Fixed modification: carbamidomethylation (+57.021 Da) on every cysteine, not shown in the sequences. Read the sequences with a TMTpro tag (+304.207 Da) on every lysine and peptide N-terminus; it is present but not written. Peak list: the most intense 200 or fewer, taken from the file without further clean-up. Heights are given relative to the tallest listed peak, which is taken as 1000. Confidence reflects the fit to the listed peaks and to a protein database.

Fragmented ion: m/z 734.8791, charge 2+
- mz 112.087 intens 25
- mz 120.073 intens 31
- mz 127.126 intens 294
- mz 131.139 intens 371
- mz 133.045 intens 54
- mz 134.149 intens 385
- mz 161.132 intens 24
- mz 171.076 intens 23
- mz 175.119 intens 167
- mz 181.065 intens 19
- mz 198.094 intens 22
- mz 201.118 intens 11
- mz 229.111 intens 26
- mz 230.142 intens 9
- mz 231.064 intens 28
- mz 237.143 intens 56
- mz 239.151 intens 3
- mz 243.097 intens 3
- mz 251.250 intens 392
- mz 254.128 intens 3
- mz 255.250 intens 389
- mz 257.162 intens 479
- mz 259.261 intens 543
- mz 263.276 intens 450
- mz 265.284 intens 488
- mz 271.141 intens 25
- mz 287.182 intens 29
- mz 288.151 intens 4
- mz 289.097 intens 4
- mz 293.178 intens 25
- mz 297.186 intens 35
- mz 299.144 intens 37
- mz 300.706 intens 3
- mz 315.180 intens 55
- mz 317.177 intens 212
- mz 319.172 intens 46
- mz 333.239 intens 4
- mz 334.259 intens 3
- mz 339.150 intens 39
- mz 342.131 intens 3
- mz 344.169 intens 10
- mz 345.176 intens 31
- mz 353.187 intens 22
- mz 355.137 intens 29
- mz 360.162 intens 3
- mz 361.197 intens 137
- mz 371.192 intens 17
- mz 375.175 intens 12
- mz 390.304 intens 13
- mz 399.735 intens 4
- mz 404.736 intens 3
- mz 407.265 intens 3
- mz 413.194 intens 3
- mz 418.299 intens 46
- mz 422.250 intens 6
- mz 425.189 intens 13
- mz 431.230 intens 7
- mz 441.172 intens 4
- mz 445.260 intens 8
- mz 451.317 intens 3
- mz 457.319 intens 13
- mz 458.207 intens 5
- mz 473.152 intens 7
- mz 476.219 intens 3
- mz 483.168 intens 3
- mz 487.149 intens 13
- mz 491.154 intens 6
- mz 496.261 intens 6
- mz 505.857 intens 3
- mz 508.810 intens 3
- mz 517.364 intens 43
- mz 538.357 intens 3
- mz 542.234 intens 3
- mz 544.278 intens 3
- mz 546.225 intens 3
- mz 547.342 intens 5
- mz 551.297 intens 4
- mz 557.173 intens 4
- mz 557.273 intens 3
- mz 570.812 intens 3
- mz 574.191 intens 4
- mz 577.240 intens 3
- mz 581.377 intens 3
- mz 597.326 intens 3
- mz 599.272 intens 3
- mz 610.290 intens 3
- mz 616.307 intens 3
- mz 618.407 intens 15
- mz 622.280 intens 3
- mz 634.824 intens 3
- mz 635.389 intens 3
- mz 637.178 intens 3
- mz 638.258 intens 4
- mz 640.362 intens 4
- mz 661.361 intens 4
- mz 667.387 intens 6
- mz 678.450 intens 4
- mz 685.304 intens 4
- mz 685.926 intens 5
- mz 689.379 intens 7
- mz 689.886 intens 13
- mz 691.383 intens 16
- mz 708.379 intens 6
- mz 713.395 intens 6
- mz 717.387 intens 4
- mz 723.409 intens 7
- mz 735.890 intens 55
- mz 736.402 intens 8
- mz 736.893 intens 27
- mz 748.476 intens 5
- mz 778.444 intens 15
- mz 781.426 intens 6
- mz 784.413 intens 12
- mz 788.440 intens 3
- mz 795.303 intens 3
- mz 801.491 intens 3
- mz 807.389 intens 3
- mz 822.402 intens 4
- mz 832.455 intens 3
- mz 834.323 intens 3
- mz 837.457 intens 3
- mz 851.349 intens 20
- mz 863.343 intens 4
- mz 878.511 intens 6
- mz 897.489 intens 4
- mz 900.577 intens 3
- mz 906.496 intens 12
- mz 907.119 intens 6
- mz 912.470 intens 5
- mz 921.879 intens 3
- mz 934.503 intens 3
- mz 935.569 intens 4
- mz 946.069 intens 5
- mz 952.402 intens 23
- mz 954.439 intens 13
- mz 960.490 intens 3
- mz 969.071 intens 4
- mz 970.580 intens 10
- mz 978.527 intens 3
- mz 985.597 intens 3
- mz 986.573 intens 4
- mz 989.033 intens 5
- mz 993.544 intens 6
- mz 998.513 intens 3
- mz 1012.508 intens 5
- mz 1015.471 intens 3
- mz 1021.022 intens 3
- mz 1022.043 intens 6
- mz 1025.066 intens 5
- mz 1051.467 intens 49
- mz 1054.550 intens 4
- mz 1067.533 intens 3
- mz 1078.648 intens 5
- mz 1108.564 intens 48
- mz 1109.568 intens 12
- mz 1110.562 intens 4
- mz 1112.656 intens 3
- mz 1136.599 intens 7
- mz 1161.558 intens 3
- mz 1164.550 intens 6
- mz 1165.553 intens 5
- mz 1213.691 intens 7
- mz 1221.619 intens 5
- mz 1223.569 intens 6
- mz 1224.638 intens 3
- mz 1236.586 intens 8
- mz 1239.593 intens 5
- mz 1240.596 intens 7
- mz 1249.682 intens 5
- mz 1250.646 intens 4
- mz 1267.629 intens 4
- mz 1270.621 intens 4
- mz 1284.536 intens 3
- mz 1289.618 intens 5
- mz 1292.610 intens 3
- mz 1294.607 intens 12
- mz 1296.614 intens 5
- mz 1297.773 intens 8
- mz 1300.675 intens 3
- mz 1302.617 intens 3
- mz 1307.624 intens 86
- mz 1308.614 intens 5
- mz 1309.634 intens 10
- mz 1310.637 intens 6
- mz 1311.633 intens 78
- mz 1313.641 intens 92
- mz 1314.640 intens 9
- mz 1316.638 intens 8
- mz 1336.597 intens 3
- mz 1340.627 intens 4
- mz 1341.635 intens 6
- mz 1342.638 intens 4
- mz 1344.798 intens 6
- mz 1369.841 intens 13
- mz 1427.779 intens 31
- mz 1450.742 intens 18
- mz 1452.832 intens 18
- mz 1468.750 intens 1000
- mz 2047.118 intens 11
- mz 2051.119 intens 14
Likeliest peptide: IVTCQSDWR [highly likely]
PTMs: only the fixed ones | Precursor error: -1.9 ppm | Explained intensity: 36% | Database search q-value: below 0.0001 | Protein match: Transmembrane protein 87A (Tmem87a, A0A8C2LJ03) | Precursor neutral mass: 1467.744 Da
Marked peaks:
1468.75 precursor
134.15 reporter ion
131.14 reporter ion
127.13 reporter ion
175.12 y1
361.20 y2
1051.47 y8
1108.56 b7
418.30 b1
517.36 b2
112.09 R-NH3 immonium
952.40 y7
851.35 y6
618.41 b3
778.44 b4
390.30 a1
1109.57 b7 13C
906.50 b5
344.17 y2-NH3
993.54 b6
878.51 a5
458.21 y3-H2O
1110.56 b7 13C2
476.22 y3
834.32 y6-NH3
546.23 y4-NH3

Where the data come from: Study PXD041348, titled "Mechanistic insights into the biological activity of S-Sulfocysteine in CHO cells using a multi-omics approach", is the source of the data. The specimen is from Cricetulus griseus. Recorded for this sample: run type: fraction series; strain: CHO-K1 GS; material: cells; extract: tryptic peptides, high pH reversed-phase fraction; fraction: fraction 3. Proteolytic enzyme: trypsin. MS instrument: timsTOF Pro.